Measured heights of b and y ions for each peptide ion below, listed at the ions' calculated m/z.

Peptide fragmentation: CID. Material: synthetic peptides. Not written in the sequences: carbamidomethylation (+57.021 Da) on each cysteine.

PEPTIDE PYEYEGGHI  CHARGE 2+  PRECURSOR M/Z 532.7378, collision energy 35
261.123 | 42 (b(2))
269.161 | 6 (y(2))
326.182 | 2 (y(3))
383.204 | 26 (y(4))
390.166 | 33 (b(3))
402.680 | 2 (y(7)++)
467.190 | 79 (b(8)++)
484.211 | 3 (y(8)++)
512.246 | 16 (y(5))
553.229 | 9 (b(4))
675.310 | 51 (y(6))
682.272 | 10 (b(5))
796.315 | 4 (b(7))
804.352 | 100 (y(7))
933.374 | 6 (b(8))
967.416 | 27 (y(8))

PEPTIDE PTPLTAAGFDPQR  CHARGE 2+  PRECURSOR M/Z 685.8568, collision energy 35
400.230 | 30 (y(3))
409.245 | 3 (b(4))
431.214 | 5 (y(8)++)
510.292 | 4 (b(5))
515.257 | 10 (y(4))
538.280 | 2 (y(10)++)
581.329 | 6 (b(6))
586.807 | 100 (y(11)++)
637.330 | 10 (y(12)++)
652.366 | 13 (b(7))
662.326 | 9 (y(5))
709.388 | 2 (b(8))
719.347 | 25 (y(6))
790.384 | 16 (y(7))
856.456 | 5 (b(9))
861.421 | 13 (y(8))
962.469 | 12 (y(9))
971.483 | 17 (b(10))
1075.553 | 1 (y(10))
1172.606 | 21 (y(11))
1196.595 | 1 (b(12))

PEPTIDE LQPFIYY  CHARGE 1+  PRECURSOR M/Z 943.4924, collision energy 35
458.229 | 2 (y(3))
486.271 | 3 (b(4))
599.355 | 30 (b(5))
702.350 | 100 (y(5))
762.419 | 42 (b(6))
830.408 | 1 (y(6))